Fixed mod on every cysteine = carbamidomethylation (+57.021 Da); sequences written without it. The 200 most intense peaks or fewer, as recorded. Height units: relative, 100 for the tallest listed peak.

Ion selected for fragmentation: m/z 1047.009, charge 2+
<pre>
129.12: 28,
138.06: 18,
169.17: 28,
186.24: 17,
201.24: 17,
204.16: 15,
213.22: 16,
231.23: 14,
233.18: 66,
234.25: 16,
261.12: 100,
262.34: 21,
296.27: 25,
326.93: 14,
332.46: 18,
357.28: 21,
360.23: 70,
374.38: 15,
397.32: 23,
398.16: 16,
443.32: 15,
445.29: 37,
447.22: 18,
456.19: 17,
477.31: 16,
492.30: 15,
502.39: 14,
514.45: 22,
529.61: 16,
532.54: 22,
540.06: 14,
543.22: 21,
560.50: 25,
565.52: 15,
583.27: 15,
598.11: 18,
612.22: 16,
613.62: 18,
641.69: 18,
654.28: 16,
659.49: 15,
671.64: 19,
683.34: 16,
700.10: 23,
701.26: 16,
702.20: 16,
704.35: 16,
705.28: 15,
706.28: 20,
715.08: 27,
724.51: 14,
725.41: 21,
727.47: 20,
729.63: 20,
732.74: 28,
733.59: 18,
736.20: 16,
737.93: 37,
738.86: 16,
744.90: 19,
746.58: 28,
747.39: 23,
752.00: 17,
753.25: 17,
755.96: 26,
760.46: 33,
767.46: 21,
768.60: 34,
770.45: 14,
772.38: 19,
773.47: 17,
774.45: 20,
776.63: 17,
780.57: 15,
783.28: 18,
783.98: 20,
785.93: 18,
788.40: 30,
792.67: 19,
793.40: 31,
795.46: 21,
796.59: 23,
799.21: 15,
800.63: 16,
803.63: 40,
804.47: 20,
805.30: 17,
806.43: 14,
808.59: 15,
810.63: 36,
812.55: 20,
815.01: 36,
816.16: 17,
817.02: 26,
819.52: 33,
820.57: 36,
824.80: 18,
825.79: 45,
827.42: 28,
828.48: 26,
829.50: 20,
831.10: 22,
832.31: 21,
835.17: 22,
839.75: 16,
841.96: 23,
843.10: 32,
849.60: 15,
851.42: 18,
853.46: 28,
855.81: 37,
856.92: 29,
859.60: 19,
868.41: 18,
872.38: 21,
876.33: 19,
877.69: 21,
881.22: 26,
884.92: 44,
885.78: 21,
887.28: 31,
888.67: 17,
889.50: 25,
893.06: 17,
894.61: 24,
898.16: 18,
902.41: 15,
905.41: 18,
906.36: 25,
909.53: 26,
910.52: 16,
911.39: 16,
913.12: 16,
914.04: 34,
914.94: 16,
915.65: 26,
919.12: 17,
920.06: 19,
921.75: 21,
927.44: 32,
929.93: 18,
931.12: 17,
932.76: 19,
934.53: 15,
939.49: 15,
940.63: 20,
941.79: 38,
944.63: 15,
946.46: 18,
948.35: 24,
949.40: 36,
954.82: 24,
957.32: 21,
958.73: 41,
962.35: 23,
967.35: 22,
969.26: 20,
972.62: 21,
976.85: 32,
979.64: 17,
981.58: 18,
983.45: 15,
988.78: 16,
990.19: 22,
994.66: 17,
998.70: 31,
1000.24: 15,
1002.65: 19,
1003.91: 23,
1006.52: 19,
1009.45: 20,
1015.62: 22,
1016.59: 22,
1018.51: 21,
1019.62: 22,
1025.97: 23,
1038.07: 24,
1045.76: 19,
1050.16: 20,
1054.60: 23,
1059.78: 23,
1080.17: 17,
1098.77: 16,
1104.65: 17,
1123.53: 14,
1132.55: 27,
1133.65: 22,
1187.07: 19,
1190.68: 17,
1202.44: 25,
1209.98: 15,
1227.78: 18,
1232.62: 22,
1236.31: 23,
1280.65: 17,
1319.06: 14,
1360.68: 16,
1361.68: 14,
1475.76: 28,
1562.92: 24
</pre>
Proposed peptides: {"M[+15.9949]IVTASNDLNEETVDALNK": "99%"}
Formula: C86H145N23O35S | Backbone bonds with an ion: 8 of 18 | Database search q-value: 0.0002 | Observed mass: 2092.003 Da
Peak identities: y(2) or b(2) 261.12; b(3) 360.23; a(2) 233.18; y(4) 445.29; y(13)(2+) 737.93; y(7) 760.46; y(1)-H2O 129.12; y(10) 1132.55; y(8) 889.50; precursor-H2O(2+) 1038.07; y(10) M+1 1133.65; y(9) 1018.51; y(12) 1360.68; b(4)-H2O 443.32; y(12) M+1 1361.68

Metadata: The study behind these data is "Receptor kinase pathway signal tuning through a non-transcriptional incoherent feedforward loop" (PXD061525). The origin of the sample is Arabidopsis thaliana. Recorded for this sample: treatment: mock; material: seedlings; time: 2 h treatment; extract: anti-GFP immunoprecipitate, MAKR5 gel band 60-100 kDa. The enzyme used for digestion was trypsin. The mass spectrometer used for acquisition was Orbitrap Fusion. Low-resolution MS/MS; allow 0.5 m/z on fragment masses.